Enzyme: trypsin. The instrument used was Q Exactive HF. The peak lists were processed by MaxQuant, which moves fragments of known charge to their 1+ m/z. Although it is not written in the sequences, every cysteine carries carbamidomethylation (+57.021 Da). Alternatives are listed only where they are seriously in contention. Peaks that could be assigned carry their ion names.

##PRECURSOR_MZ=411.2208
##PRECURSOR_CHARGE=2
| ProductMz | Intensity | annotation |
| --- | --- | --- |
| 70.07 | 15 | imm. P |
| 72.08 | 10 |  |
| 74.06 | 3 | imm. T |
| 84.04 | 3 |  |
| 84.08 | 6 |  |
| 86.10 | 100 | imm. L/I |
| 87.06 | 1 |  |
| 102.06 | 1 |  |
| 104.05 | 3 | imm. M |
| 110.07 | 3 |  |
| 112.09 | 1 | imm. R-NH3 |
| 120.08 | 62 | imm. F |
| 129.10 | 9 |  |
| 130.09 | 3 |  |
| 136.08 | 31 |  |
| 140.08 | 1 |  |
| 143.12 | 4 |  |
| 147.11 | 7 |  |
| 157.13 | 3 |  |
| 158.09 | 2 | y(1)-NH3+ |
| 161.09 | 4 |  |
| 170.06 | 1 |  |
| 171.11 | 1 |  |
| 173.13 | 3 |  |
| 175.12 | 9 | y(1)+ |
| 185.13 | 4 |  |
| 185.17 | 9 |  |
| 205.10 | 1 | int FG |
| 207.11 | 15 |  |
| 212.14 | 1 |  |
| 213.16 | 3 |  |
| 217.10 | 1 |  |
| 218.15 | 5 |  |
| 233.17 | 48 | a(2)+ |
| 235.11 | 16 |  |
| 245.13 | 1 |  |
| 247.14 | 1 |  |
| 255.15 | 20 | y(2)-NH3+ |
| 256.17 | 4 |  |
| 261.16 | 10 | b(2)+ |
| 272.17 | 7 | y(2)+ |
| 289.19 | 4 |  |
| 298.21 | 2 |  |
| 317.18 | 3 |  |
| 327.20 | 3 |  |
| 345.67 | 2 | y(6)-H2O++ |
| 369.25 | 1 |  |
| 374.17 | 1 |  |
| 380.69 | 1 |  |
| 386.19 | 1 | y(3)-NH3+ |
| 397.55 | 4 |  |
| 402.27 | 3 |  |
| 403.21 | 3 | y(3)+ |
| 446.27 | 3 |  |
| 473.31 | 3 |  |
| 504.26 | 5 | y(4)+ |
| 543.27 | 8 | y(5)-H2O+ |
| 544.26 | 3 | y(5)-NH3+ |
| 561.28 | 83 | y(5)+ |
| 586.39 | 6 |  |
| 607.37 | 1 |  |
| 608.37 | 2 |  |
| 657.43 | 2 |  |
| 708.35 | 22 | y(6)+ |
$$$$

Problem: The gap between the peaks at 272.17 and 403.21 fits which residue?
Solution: Measured gap 131.04 versus residue mass 131.04: a match to methionine (M).

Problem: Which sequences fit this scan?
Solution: LFGTMPR, 99%

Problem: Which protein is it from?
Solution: G domain-containing protein (SMACR_06945, A0A8S8ZGE2), residues 301 to 307.

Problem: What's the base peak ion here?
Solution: The ion imm. L/I gives the peak at m/z 86.10; it corresponds to the immonium ion of leucine or isoleucine.

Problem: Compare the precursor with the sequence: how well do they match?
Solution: Calculation gives m/z 411.2205, hence an error of +0.6 ppm.